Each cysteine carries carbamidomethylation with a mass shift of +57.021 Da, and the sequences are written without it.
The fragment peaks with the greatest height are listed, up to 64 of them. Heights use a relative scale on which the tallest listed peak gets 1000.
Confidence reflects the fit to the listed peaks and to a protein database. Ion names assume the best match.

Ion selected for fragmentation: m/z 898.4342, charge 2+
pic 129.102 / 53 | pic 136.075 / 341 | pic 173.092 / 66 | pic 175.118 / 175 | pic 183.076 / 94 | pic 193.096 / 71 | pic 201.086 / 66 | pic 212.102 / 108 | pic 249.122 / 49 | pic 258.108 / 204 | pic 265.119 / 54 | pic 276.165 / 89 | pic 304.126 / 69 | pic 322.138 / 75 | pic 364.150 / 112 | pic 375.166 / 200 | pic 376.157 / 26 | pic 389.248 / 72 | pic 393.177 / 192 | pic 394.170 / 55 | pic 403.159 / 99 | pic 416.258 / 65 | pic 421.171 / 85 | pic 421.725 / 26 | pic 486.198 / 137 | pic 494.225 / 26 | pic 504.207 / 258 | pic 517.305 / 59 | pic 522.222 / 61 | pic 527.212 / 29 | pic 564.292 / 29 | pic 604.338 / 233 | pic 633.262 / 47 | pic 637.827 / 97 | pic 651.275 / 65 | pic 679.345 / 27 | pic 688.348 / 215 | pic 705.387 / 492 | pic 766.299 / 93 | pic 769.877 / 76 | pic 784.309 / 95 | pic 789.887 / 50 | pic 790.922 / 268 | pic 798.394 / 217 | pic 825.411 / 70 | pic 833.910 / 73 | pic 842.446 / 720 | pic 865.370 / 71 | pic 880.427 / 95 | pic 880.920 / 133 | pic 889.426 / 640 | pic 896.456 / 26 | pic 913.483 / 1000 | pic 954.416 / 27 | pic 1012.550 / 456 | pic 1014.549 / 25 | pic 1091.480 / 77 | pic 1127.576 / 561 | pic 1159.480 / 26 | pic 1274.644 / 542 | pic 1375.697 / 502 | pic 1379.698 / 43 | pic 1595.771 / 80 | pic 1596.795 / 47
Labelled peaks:
175.118 → y1 +R
276.165 → y2 +T
389.248 → y3 +L
517.305 → y4 +Q
604.338 → y5 +S
705.387 → y6 +T
842.446 → y7 +H
913.483 → y8 +A
1012.550 → y9 +V
1127.576 → y10 +D
564.292 → y10²⁺
1274.644 → y11 +F
637.827 → y11²⁺
1375.697 → y12 +T
688.348 → y12²⁺
769.877 → y13²⁺ +Y
1595.771 → y14 +G
798.394 → y14²⁺
833.910 → y15²⁺ +A
201.086 → b2 +EA
258.108 → b3 +G
421.171 → b4 +Y
522.222 → b5 +T
784.309 → b7 +FD
954.416 → b9 +VA
1091.480 → b10 +H
825.411 → y7-NH3
896.456 → y8-NH3
679.345 → y12-H2O²⁺
789.887 → y14-NH3²⁺
183.076 → b2-H2O
403.159 → b4-H2O
504.207 → b5-H2O
651.275 → b6-H2O
766.299 → b7-H2O
865.370 → b8-H2O
173.092 → a2
393.177 → a4
494.225 → a5
889.426 → parent-H2O²⁺
249.122 → internal-TF
265.119 → internal-YT
304.126 → internal-GYT-H2O
322.138 → internal-GYT
364.150 → internal-TFD
527.212 → internal-YTFD
136.075 → immonium Y
Possible peptides:
  EAGYTFDVAHTSQLTR, 0.99
Theoretical neutral mass: 1794.8537 Da; Precursor mass error: +0.1 ppm; Intensity explained: 86%; Bonds covered: 15 of 15; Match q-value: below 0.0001; Protein match: Phosphoglycerate mutase (A0A7M7G4Q8); Protein positions: 47-62; Observed mass: 1794.854 Da

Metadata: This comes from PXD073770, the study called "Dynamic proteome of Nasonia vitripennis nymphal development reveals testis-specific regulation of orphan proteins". Sample organism: Nasonia vitripennis. Digestion was done with trypsin. The instrument in this experiment was Q Exactive HF.